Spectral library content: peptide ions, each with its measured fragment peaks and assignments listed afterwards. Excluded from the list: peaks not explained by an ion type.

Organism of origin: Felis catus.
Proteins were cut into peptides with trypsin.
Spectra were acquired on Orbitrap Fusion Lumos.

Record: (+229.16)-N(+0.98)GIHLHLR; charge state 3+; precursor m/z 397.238
110.071 999 Imm-H
112.087 20 Imm-R-NH3
157.108 12 y1-H2O+
158.092 53 y1-NH3+
175.119 299 y1+
213.134 108 y3++
223.155 153 internal-IH-CO
230.170 177 whole tag
251.150 270 internal-IH
269.677 27 y4++
271.176 52 y2-NH3+
288.203 153 y2+
308.172 25 internal-GIH
326.684 107 b4++
338.206 85 y5++
345.197 299 b1+
364.234 54 internal-IHL
374.223 48 a2+
402.218 398 b2+
408.235 94 y3-NH3+
423.259 19 y7++
425.261 432 y3+
451.754 11 b6++
487.307 519 a3+
515.302 599 b3+
521.319 46 y4-NH3+
538.345 434 y4+
624.366 92 a4+
652.360 114 b4+
675.403 99 y5+
765.443 43 b5+
Estimated confidence: high, 99%

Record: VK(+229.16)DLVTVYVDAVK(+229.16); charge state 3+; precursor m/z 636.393
136.075 288 Imm-Y
173.128 129 internal-VT-CO
183.112 96 internal-VT-H2O
185.164 49 internal-LV-CO
201.123 191 internal-VT
213.159 35 internal-LV
215.102 32 internal-VD
229.118 83 internal-DL
230.170 259 whole tag
235.144 215 internal-VY-CO
263.138 110 internal-VY
286.140 41 internal-VDA
286.683 48 b3++
328.184 26 internal-DLV
343.226 35 b4++
364.186 46 internal-TVY
376.275 801 y1+
378.165 102 internal-YVD
392.760 38 b5++
434.278 331 b6-H2O++
443.284 112 b6++
449.202 26 internal-YVDA
457.333 105 b2+
473.291 128 internal-K(+229.16)D
475.343 547 y2+
483.812 101 b7-H2O++
492.817 54 b7++
546.380 682 y3+
565.344 27 b8-H2O++
572.360 518 b3+
586.375 115 internal-K(+229.16)DL
643.396 52 y4-H2O+
657.448 81 a4+
661.407 999 y4+
685.444 380 b4+
742.460 39 y5-H2O+
756.517 81 a5+
760.475 470 y5+
784.511 323 b5+
857.563 28 a6+
867.548 265 b6-H2O+
885.559 213 b6+
905.526 31 y6-H2O+
923.538 523 y6+
956.631 51 a7+
966.615 57 b7-H2O+
984.627 161 b7+
1022.603 57 y7+
1123.651 76 y8+
1147.687 76 b8+
Estimated confidence: high, 99%

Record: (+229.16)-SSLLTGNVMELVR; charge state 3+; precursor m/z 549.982
102.055 33 Imm-E
104.053 188 Imm-M
158.092 37 y1-NH3+
159.077 48 internal-TG
172.071 59 internal-GN
175.119 327 y1+
186.123 49 internal-NV-CO
197.128 151 internal-LT-H2O
214.118 38 internal-NV
215.138 43 internal-LT
230.170 159 whole tag
243.134 34 internal-EL
257.161 58 y2-NH3+
261.091 110 internal-ME
273.120 102 internal-TGN
274.187 77 y2+
317.203 58 b1+
370.245 50 y3-NH3+
387.272 189 y3+
404.234 232 b2+
489.324 209 a3+
498.301 47 y4-H2O+
499.307 69 b3-H2O+
516.314 421 y4+
517.319 999 b3+
630.403 648 b4+
647.355 875 y5+
731.451 146 b5+
746.424 280 y6+
770.454 69 b6-H2O+
788.471 255 b6+
843.438 40 y7-NH3+
860.466 92 y7+
874.522 48 a7+
884.501 40 b7-H2O+
900.464 120 y8-NH3+
902.514 438 b7+
917.486 258 y8+
1001.510 109 y9-NH3+
1018.536 146 y9+
Estimated confidence: high, 99%